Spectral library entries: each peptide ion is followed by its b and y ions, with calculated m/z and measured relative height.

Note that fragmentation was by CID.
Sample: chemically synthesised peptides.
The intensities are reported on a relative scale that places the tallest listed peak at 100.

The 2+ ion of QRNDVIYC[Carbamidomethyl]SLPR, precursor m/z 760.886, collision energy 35
272.172[2] y2
285.167[12] b2
385.256[3] y3
398.195[2] y6++
399.210[4] b3
445.230[2] b7++
472.288[10] y4
504.271[44] y8++
514.237[6] b4
525.245[3] b8++
561.784[100] y9++
613.305[25] b5
618.806[59] y10++
632.318[45] y5
696.856[12] y11++
726.389[16] b6
795.382[1] y6
889.453[1] b7
1007.534[33] y8
1049.483[1] b8
1122.561[22] y9
1236.604[43] y10
1249.599[1] b10
1346.652[22] b11
1392.705[1] y11

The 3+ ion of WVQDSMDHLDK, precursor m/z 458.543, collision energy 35
131.574[1] y2++
147.113[5] y1
188.116[3] y3++
262.140[6] y2
286.155[48] b2
375.224[6] y3
414.214[10] b3
500.203[1] b8++
512.283[33] y4
529.241[10] b4
544.737[3] y9++
594.272[100] y10++
616.273[3] b5
627.310[14] y5
747.313[1] b6
758.350[5] y6
845.382[9] y7
862.340[1] b7
960.409[15] y8
999.399[1] b8
1088.468[1] y9
1112.483[1] b9

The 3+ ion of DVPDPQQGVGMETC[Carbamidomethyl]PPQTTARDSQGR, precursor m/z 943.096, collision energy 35
281.633[1] y5++
312.155[1] b3
360.199[1] y3
395.202[5] y7++
427.182[3] b4
445.726[4] y8++
447.231[18] y4
496.249[9] y9++
524.235[1] b5
560.279[2] y10++
562.258[3] y5
608.805[7] y11++
652.294[3] b6
657.331[100] y12++
737.347[24] y13++
780.352[20] b7
787.871[43] y14++
789.396[8] y7
837.374[7] b8
852.392[52] y15++
890.444[4] y8
936.442[5] b9
946.423[24] y17++
991.492[1] y9
993.464[3] b10
995.957[33] y18++
1119.550[1] y10
1124.504[9] b11
1152.526[10] y21++
1191.028[4] b22++
1216.603[2] y11
1253.547[10] b12
1313.656[1] y12
1354.594[6] b13
1356.627[3] y25++
1473.686[1] y13
1514.625[24] b14
1574.734[1] y14
1611.678[1] b15
1836.789[1] b17
1891.839[1] y17

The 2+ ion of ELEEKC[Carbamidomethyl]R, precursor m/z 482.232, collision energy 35
175.119[22] y1
243.134[14] b2
296.647[28] y4++
335.150[47] y2
361.169[33] y5++
372.177[8] b3
417.711[100] y6++
463.245[76] y3
501.219[22] b4
592.287[82] y4
629.314[24] b5
721.330[58] y5
789.345[8] b6
834.414[3] y6

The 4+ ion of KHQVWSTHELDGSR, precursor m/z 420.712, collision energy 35
132.078[2] b3+++
133.584[1] b2++
160.090[1] y3++
165.101[1] b4+++
175.119[2] y1
197.614[2] b3++
217.603[2] y4++
227.127[1] b5+++
247.148[9] b4++
256.138[1] b6+++
262.151[1] y2
266.161[2] b2
274.145[1] y5++
289.821[1] b7+++
319.172[15] y3
334.493[1] y9+++
335.507[3] b8+++
338.667[1] y6++
340.187[11] b5++
378.521[21] b9+++
394.220[7] b3
396.520[14] y10+++
407.196[17] y7++
416.216[1] b10+++
429.542[2] y11+++
434.199[16] y4
434.227[16] b7++
454.558[5] b11+++
457.720[11] y8++
472.229[3] y12+++
473.565[1] b12+++
493.288[6] b4
501.236[100] y9++
502.576[10] b13+++
502.757[10] b8++
517.915[4] y13+++
547.283[11] y5
567.278[11] b9++
594.276[66] y10++
623.820[1] b10++
643.810[2] y11++
676.326[5] y6
679.367[1] b5
681.333[1] b11++
707.839[1] y12++
709.844[1] b12++
766.399[1] b6
776.369[1] y13++
813.385[1] y7
867.447[1] b7
914.433[1] y8
1001.465[1] y9

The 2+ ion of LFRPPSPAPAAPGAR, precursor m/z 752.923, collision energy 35
246.156[1] y2
261.160[2] b2
303.178[1] y3
320.182[2] y7++
355.701[1] y8++
398.229[1] b7++
400.230[6] y4
404.227[2] y9++
417.261[32] b3
471.267[2] y5
482.274[1] b9++
496.270[2] y11++
514.314[2] b4
542.305[1] y6
544.796[26] y12++
553.311[1] b11++
601.838[1] b12++
611.366[1] b5
622.847[5] y13++
630.348[3] b13++
639.357[8] y7
696.381[4] y14++
698.398[7] b6
710.394[3] y8
795.451[1] b7
807.447[11] y9
866.488[6] b8
894.479[9] y10
963.541[1] b9
991.532[9] y11
1034.578[4] b10
1088.585[100] y12
1105.615[21] b11
1244.686[2] y13
1259.690[2] b13
1330.727[8] b14
1391.754[1] y14

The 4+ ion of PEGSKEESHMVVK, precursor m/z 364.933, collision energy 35
123.594[1] y2++
147.113[23] y1
173.128[2] y3++
205.121[2] y5+++
227.103[29] b2
234.132[2] y6+++
238.649[21] y4++
246.181[25] y2
250.129[10] b5++
277.146[4] y7+++
284.124[11] b3
307.178[17] y5++
314.650[25] b6++
320.160[4] y8+++
327.814[41] b9+++
345.250[60] y3
350.694[64] y6++
371.156[14] b4
371.494[14] b10+++
379.172[8] b7++
391.869[6] y10+++
404.517[36] b11+++
410.876[92] y11+++
415.215[22] y7++
422.688[5] b8++
437.540[15] b12+++
453.891[42] y12+++
476.290[48] y4
491.217[100] b9++
499.251[25] b5
543.784[3] y9++
556.737[38] b10++
587.300[1] y10++
606.272[30] b11++
613.349[3] y5
615.811[2] y11++
628.294[1] b6
655.806[2] b12++
680.332[1] y12++
700.381[1] y6
757.336[2] b7
844.368[1] b8

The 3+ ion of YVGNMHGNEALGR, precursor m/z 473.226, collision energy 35
173.116[1] y3++
175.119[1] y1
232.140[1] y2
263.139[8] b2
273.156[1] y5++
320.160[1] b3
345.224[2] y3
351.655[1] b6++
358.688[1] y7++
416.262[1] y4
427.217[1] y8++
434.203[1] b4
437.187[1] b8++
492.738[2] y9++
501.709[1] b9++
537.227[1] b10++
545.304[1] y5
549.759[1] y10++
565.244[1] b5
578.270[100] y11++
593.769[1] b11++
622.280[1] b12++
627.804[7] y12++
659.347[1] y6
702.303[1] b6
716.369[1] y7
759.324[1] b7
853.427[1] y8
873.367[1] b8
984.468[1] y9
1002.410[1] b9
1073.447[1] b10

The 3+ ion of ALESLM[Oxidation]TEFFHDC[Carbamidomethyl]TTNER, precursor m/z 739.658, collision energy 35
304.162[1] y2
310.654[1] y5++
314.171[5] b3
401.203[3] b4
418.204[3] y3
448.182[1] y7++
514.287[8] b5
516.712[7] y8++
519.252[1] y4
590.246[8] y9++
620.300[2] y5
661.323[8] b6
663.780[14] y10++
719.321[9] b12++
728.302[22] y11++
762.370[2] b7
778.825[35] y12++
852.343[62] y13++
891.413[4] b8
895.357[3] y7
900.384[3] b15++
908.885[23] y14++
952.401[72] y15++
957.406[2] b16++
1016.922[100] y16++
1021.927[1] b17++
1032.416[2] y8
1038.481[3] b9
1179.485[1] y9
1185.550[2] b10
1322.609[1] b11
1326.553[1] y10
1437.635[1] b12
1455.596[1] y11
1556.643[1] y12
1597.666[1] b13

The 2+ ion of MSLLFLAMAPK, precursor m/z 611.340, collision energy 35
219.080[6] b2
244.166[32] y2
259.144[1] y5++
315.203[57] y3
332.164[19] b3
389.220[1] y7++
445.248[28] b4
446.243[33] y4
502.304[8] y9++
517.280[41] y5
545.820[1] y10++
592.316[17] b5
630.364[39] y6
705.400[18] b6
776.438[25] b7
777.433[100] y7
890.517[38] y8
907.478[55] b8
978.515[47] b9
1003.601[24] y9
1075.568[2] b10
1090.633[12] y10